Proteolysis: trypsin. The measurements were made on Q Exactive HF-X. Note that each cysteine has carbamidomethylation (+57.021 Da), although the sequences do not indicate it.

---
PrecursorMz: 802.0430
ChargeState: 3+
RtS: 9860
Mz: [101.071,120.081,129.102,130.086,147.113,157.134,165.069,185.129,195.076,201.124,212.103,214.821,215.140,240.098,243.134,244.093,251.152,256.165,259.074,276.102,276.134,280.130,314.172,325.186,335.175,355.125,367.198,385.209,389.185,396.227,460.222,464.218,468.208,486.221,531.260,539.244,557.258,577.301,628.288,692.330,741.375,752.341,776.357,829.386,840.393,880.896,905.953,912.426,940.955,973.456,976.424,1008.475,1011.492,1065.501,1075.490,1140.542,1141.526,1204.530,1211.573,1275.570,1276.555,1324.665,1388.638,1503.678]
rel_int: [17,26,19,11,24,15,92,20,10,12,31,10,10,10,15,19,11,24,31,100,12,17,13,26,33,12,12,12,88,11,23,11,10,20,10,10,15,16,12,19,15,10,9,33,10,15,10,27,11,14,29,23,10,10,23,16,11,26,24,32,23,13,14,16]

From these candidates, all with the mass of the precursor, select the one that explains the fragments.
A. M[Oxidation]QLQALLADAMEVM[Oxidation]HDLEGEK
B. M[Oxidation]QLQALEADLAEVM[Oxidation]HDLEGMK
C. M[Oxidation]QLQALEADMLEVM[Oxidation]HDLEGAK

Result: B, M[Oxidation]QLQALEADLAEVM[Oxidation]HDLEGMK. A count of matched b and y ions gives 4 for A, 15 for B and 8 for C.

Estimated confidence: high, 98%
Annotated peaks:
imm. Q 101.07
y1-H2O+ 129.10
y1-NH3+ 130.09
y1+ 147.11
internal AL-CO 157.13
internal AL 185.13
b2-CH4SO+ 212.10
internal LE-CO 215.14
internal LE 243.13
b2-NH3+ 259.07
b2+ 276.10
internal ALE 314.17
b3-CH4SO+ 325.19
y3+ 335.18
internal ALEA 385.21
b3+ 389.19
y4+ 464.22
y5+ 577.30
y6+ 692.33
y13++ 752.34
y7+ 829.39
y8-CH4SO+ 912.43
y8+ 976.42
y18++ 1008.48
y9-CH4SO+ 1011.49
y9+ 1075.49
y10-CH4SO+ 1140.54
y10+ 1204.53
y11-CH4SO+ 1211.57
y11+ 1275.57
y13+ 1503.68